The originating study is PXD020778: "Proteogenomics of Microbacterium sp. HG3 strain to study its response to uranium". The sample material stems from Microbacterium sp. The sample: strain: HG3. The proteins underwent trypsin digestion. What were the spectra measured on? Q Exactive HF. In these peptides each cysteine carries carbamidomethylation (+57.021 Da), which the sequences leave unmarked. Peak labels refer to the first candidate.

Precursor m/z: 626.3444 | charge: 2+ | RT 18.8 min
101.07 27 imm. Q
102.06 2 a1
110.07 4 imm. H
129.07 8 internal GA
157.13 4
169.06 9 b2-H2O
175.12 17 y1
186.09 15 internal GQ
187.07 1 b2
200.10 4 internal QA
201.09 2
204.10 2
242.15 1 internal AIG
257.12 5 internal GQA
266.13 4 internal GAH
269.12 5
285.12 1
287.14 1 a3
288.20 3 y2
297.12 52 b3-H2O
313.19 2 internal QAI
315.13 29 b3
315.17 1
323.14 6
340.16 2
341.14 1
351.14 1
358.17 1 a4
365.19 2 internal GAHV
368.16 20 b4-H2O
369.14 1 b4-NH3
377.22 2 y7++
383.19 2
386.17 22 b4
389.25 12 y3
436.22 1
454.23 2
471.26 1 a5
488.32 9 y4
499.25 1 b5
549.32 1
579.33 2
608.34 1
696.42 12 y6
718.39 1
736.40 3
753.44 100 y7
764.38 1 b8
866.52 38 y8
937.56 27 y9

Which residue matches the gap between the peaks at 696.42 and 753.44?
Observed 57.02, residue mass 57.02, matched to glycine (G).

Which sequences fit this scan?
EGQAIGAHVTLR
ID confidence: 99%

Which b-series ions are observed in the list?
b2, b3, b4, b5 and b8.

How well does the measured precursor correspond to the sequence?
Computed m/z 626.3438, giving +0.9 ppm error.